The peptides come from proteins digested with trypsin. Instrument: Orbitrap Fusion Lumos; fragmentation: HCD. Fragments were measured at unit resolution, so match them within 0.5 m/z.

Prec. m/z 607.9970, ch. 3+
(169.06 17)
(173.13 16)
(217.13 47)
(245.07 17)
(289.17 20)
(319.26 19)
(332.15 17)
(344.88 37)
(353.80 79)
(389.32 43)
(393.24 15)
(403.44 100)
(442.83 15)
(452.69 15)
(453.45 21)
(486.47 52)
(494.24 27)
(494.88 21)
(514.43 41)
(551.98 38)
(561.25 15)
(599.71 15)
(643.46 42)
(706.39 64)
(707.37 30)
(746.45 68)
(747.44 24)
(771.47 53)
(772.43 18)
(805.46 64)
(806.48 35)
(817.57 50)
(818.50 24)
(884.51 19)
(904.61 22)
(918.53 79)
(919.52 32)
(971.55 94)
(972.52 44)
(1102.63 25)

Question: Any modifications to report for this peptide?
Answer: None.

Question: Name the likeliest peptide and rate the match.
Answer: VRHPSEVVTAGQEITAK
P(correct): 99%

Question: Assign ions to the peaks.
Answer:
mz,ion
289.17,b5^2+
319.26,y3
353.80,b6^2+
393.24,b3
403.44,b7^2+
452.69,b8^2+
494.24,b9-18^2+
561.25,y5
706.39,b6
707.37,b6 iso1
746.45,y7
747.44,y7 iso1
805.46,b7
806.48,b7 iso1
817.57,y8
818.50,y8 iso1
904.61,b8
918.53,y9
919.52,y9 iso1

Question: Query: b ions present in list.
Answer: b3, b5, b6, b7 and b8.

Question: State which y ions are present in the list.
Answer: y3, y5, y7, y8 and y9.